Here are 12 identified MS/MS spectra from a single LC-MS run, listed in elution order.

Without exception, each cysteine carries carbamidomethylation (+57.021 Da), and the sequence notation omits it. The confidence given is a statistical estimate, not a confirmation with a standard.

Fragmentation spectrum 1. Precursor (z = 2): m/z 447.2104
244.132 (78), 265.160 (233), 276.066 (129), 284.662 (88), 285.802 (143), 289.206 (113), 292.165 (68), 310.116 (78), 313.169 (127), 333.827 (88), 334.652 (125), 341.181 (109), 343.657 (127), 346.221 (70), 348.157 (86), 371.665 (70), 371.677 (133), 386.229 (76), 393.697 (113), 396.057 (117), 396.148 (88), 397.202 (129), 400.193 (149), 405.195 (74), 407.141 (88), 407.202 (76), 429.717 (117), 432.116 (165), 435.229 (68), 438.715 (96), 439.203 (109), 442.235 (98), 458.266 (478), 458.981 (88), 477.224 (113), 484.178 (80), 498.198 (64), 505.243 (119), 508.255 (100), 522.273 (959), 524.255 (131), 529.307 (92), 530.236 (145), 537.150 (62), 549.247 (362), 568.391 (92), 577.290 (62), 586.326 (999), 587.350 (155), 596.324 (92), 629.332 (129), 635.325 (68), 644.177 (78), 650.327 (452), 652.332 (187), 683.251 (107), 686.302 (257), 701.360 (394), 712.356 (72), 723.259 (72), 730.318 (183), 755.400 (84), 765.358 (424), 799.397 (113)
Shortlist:
* QDGASM[Oxidation]LR (0.90)
Formula: C34H60N12O14S | Error: -1.1 ppm | Bonds covered: 3 of 7 | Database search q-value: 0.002 | Organism: Brucella abortus | Measured neutral mass: 892.406 Da
Ion assignments:
  505.243 y4-NH3
  522.273 y4
  529.307 y5-CH4SO
  586.326 y6-CH4SO
  650.327 y6
  701.360 y7-CH4SO
  765.358 y7

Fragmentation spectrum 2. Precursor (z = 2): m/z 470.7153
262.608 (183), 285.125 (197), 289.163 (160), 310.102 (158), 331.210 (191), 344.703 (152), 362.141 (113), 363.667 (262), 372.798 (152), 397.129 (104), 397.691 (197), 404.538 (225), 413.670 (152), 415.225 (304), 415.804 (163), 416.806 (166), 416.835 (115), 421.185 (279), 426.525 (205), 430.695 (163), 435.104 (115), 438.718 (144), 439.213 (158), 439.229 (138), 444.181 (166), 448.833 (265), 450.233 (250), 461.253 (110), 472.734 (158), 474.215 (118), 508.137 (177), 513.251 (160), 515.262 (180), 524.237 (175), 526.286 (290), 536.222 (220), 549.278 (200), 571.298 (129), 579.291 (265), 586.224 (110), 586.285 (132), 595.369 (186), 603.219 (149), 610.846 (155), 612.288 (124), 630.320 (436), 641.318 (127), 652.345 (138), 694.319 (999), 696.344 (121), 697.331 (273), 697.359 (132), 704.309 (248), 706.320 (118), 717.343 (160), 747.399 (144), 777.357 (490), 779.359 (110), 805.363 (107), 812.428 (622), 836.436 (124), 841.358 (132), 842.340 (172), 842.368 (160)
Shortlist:
* VM[Oxidation]DGTM[Oxidation]VR (0.90)
Formula: C36H65N11O14S2 | Error: +0.7 ppm | Bonds covered: 3 of 7 | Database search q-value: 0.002 | Organism: Brucella abortus | Measured neutral mass: 939.416 Da
Ion assignments:
  362.141 b3
  421.185 y7^2+
  438.718 p-CH4SO^2+
  579.291 y5
  630.320 y6-CH4SO
  694.319 y6
  777.357 y7-CH4SO
  841.358 y7

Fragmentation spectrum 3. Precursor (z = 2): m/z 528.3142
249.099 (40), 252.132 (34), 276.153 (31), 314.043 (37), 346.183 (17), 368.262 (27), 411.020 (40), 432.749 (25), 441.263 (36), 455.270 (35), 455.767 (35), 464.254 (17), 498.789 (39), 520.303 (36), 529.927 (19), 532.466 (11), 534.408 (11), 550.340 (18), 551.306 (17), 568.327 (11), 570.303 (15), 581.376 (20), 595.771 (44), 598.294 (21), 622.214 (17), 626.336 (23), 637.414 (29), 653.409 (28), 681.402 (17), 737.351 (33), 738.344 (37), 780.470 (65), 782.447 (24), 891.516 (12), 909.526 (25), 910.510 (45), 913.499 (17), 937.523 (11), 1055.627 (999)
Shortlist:
* KGRPELVEK (0.90)
Formula: C46H82N14O14 | Error: +0.3 ppm | Bonds covered: 4 of 8 | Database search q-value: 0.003 | Organism: Brucella abortus | Measured neutral mass: 1054.614 Da
Ion assignments:
  276.153 y2
  455.270 b8^2+
  568.327 b5
  653.409 a6
  681.402 b6
  780.470 b7
  891.516 b8-H2O
  909.526 b8
  910.510 y8-NH3
  1055.627 p

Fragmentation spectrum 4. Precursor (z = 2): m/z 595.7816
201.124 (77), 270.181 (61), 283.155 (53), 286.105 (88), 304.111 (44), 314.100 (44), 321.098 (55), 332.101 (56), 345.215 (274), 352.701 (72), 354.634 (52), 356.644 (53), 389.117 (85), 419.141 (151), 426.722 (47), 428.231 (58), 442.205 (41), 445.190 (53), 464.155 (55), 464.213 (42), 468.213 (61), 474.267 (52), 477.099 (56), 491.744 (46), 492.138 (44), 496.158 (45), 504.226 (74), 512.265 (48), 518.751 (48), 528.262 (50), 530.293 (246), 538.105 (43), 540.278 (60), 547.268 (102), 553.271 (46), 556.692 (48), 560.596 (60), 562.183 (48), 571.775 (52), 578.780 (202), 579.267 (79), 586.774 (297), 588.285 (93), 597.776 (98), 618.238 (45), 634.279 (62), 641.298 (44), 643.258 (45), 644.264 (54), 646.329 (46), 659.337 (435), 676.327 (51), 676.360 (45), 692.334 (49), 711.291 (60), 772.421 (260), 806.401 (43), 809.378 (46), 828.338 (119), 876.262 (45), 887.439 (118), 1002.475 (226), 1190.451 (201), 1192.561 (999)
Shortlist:
* STDDLEGQPTK (0.99)
Formula: C48H79N13O22 | Error: +2.0 ppm | Bonds covered: 6 of 10 | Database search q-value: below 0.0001 | Organism: Brucella abortus | Measured neutral mass: 1189.549 Da
Ion assignments:
  286.105 b3-H2O
  304.111 b3
  345.215 y3
  419.141 b4
  445.190 TDDL internal
  530.293 y5
  586.774 p-H2O^2+
  643.258 b6-H2O
  659.337 y6
  772.421 y7
  828.338 b8-H2O
  887.439 y8
  1002.475 y9

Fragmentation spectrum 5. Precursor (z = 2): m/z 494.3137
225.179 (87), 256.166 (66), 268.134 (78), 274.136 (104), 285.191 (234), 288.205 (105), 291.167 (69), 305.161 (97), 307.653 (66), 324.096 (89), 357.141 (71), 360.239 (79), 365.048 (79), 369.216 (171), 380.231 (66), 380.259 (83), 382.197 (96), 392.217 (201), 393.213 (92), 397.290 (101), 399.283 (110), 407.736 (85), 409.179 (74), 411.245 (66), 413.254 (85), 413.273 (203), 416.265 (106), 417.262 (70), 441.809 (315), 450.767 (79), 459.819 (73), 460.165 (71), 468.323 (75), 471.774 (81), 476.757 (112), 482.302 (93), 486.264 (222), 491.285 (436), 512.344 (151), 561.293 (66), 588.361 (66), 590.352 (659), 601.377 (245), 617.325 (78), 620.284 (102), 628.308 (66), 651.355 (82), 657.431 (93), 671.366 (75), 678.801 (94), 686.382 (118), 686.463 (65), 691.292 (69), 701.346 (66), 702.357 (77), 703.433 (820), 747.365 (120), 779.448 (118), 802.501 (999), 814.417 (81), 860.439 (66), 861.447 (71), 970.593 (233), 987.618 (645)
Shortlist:
* GKVIVVTSGK (0.99)
Formula: C44H82N12O13 | Error: +0.4 ppm | Bonds covered: 6 of 9 | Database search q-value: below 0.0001 | Organism: Brucella abortus | Measured neutral mass: 986.613 Da
Ion assignments:
  274.136 y3-NH3
  285.191 b3
  291.167 y3
  380.259 b4-H2O
  392.217 y4
  491.285 y5
  590.352 y6
  703.433 y7
  802.501 y8
  987.618 p

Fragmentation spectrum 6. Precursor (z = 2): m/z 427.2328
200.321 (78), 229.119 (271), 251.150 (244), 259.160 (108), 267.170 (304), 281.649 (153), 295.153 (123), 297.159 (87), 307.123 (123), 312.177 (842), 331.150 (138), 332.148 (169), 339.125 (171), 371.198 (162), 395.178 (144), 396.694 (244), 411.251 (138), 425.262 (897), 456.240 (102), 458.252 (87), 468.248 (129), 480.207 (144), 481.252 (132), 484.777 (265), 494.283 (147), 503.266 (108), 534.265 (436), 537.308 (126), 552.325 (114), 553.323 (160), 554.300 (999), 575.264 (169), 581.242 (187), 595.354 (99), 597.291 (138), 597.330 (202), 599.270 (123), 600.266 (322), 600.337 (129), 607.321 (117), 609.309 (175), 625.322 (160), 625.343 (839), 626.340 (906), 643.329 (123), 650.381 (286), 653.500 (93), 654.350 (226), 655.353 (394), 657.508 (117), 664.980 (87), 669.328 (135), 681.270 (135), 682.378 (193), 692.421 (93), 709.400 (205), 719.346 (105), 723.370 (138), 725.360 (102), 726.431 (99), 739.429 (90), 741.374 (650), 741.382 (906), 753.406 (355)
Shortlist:
* DLAELHR (0.95)
Formula: C36H60N12O12 | Error: +6.6 ppm | Bonds covered: 4 of 6 | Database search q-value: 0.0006 | Organism: Brucella abortus | Measured neutral mass: 852.451 Da
Ion assignments:
  229.119 b2
  295.153 y2-NH3
  312.177 y2
  425.262 y3
  554.300 y4
  625.343 y5

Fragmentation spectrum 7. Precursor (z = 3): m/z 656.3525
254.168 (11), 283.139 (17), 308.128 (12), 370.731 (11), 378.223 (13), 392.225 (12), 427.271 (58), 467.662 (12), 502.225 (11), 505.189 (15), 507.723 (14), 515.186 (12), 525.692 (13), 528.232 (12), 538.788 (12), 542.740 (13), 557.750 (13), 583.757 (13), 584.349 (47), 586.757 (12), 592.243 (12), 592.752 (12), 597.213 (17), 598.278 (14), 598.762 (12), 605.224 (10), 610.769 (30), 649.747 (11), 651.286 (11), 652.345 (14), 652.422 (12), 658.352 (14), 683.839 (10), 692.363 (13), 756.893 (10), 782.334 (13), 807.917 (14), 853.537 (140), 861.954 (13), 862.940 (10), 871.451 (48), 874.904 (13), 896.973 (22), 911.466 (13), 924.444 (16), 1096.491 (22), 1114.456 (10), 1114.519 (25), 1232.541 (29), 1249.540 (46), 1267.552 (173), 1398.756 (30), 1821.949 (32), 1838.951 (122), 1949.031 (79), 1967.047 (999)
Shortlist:
* KPQTNSNSAADLRPGLAAR (0.90)
Formula: C81H139N29O28 | Error: +0.6 ppm | Bonds covered: 8 of 18 | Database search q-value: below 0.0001 | Organism: Brucella abortus | Measured neutral mass: 1966.036 Da
Ion assignments:
  370.731 y7^2+
  427.271 y8^2+
  557.750 b11^2+
  584.349 y6
  683.839 b13-NH3^2+
  692.363 b13^2+
  756.893 y15^2+
  853.537 y8
  862.940 y17-NH3^2+
  871.451 y17^2+
  896.973 b18^2+
  911.466 y18-NH3^2+
  1096.491 b11-H2O
  1114.519 b11
  1398.756 y14
  1821.949 y18-NH3
  1838.951 y18
  1967.047 p

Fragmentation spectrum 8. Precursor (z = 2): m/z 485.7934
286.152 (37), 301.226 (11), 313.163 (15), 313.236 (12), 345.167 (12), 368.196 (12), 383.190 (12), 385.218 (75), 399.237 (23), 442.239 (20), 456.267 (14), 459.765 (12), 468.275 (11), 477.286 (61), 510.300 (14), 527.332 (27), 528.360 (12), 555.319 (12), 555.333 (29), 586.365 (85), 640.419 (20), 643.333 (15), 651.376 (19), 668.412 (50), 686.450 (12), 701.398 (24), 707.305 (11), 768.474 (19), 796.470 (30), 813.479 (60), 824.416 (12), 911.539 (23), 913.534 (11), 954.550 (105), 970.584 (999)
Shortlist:
* RIDGILQR (0.99)
Formula: C41H75N15O12 | Error: +0.3 ppm | Bonds covered: 6 of 7 | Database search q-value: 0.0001 | Organism: Brucella abortus | Measured neutral mass: 969.572 Da
Ion assignments:
  286.152 y2-NH3
  368.196 b3-NH3
  385.218 b3
  399.237 y3-NH3
  442.239 b4
  477.286 p-NH3^2+
  527.332 a5
  555.319 b5
  586.365 y5
  651.376 b6-NH3
  668.412 b6
  701.398 y6
  768.474 a7
  796.470 b7

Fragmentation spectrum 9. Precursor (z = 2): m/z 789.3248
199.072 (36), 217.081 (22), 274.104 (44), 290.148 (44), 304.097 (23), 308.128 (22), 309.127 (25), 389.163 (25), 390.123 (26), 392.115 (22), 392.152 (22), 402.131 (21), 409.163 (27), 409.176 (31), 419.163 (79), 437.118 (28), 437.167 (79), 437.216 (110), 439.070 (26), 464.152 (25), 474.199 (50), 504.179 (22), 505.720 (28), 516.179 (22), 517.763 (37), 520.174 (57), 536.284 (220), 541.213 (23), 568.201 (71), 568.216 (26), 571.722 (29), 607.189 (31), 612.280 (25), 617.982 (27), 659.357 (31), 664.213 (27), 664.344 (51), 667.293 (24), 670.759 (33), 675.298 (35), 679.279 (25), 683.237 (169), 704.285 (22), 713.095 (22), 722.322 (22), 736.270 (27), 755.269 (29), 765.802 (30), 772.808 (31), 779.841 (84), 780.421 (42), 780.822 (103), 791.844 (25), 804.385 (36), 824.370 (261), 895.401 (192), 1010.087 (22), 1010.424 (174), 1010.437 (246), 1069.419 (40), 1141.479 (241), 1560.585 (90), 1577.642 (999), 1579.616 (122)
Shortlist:
* YGSEMDACQVFDR (0.99)
Formula: C65H96N18O24S2 | Error: +4.1 ppm | Bonds covered: 10 of 12 | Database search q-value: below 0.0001 | Organism: Brucella abortus | Measured neutral mass: 1576.635 Da
Ion assignments:
  199.072 SE-H2O internal
  217.081 SE internal
  274.104 GSE internal
  290.148 y2
  308.128 b3
  419.163 b4-H2O
  437.167 b4
  437.216 y3
  505.720 y8^2+
  536.284 y4
  568.201 b5
  664.344 y5
  670.759 y11-NH3^2+
  679.279 y11^2+
  683.237 b6
  736.270 b7-H2O
  780.822 p-NH3^2+
  824.370 y6
  895.401 y7
  1010.437 y8
  1141.479 y9
  1577.642 p

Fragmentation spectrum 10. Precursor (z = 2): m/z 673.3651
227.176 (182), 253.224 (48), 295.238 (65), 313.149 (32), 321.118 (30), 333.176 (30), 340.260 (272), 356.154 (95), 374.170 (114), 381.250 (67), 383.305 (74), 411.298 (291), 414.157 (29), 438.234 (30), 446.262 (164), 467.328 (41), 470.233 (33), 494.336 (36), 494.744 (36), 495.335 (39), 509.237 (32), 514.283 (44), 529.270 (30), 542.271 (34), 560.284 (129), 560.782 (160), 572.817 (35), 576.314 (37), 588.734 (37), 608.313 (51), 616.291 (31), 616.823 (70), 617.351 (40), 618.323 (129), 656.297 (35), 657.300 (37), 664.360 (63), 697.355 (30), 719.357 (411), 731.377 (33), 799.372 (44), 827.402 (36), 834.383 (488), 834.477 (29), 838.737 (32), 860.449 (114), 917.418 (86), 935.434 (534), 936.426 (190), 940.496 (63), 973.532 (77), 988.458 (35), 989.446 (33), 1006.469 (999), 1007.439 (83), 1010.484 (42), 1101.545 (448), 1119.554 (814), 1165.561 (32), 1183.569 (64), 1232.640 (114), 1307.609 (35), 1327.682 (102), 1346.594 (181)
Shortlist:
* ILIATDGSELADK (0.99)
Formula: C58H100N14O22 | Error: +1.5 ppm | Bonds covered: 8 of 12 | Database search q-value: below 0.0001 | Organism: Brucella abortus | Measured neutral mass: 1344.716 Da
Ion assignments:
  227.176 b2
  333.176 y3
  340.260 b3
  383.305 a4
  411.298 b4
  446.262 y4
  494.336 b5-H2O
  560.284 y11^2+
  560.782 y11^2+ isotope
  608.313 y12-NH3^2+
  616.823 y12^2+
  664.360 p-H2O^2+
  719.357 y7
  834.383 y8
  917.418 y9-H2O
  935.434 y9
  988.458 y10-H2O
  989.446 y10-NH3
  1006.469 y10
  1101.545 y11-H2O
  1119.554 y11
  1232.640 y12

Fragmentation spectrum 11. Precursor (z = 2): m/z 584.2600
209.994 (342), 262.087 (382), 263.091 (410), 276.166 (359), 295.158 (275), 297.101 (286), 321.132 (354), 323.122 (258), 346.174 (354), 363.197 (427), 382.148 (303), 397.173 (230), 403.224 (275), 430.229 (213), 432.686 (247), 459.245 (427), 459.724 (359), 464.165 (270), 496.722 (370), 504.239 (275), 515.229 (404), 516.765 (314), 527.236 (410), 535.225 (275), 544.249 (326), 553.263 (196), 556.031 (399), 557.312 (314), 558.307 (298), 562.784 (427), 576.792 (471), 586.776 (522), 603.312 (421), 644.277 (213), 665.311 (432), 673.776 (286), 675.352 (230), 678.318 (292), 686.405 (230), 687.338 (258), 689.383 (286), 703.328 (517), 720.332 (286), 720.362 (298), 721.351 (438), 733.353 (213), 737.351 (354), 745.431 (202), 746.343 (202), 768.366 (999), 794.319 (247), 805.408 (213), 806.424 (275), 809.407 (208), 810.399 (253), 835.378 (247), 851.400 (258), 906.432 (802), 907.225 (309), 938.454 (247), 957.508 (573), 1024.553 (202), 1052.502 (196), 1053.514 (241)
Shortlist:
* NM[Oxidation]WDEISTR (0.99)
Formula: C48H74N14O18S | Error: +2.4 ppm | Bonds covered: 5 of 8 | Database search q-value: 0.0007 | Organism: Brucella abortus | Measured neutral mass: 1166.505 Da
Ion assignments:
  262.087 b2
  276.166 y2
  346.174 y3-NH3
  363.197 y3
  527.236 y8^2+
  703.328 y6-NH3
  720.362 y6
  906.432 y7

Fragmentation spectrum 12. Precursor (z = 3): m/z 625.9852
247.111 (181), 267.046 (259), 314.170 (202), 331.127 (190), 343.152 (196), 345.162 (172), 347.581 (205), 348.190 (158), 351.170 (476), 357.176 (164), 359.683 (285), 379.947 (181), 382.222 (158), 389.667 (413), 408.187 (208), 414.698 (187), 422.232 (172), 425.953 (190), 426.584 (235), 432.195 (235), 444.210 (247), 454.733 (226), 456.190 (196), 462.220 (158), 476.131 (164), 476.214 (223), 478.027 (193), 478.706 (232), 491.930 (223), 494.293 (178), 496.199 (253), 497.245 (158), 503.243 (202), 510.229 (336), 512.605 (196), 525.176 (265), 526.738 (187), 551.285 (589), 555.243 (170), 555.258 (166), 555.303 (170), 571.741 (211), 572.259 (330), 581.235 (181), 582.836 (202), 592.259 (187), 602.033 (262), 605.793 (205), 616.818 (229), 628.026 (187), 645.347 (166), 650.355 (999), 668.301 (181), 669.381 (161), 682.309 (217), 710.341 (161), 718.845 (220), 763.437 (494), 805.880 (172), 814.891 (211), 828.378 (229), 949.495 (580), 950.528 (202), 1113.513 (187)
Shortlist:
* QDISQQQVDALVEQFK (0.99)
Formula: C81H130N22O29 | Error: -1.9 ppm | Bonds covered: 9 of 15 | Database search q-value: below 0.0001 | Organism: Brucella abortus | Measured neutral mass: 1874.934 Da
Ion assignments:
  357.176 b3
  382.222 y6^2+
  422.232 y3
  444.210 b4
  551.285 y4
  555.243 b5-NH3
  572.259 b5
  650.355 y5
  682.309 b6-H2O
  763.437 y6
  828.378 b7
  949.495 y8
  1113.513 b10

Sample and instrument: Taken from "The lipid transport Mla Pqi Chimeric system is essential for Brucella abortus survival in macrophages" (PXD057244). Sampled organism(s): Brucella abortus. Digestion enzyme: trypsin. Measured on timsTOF Pro.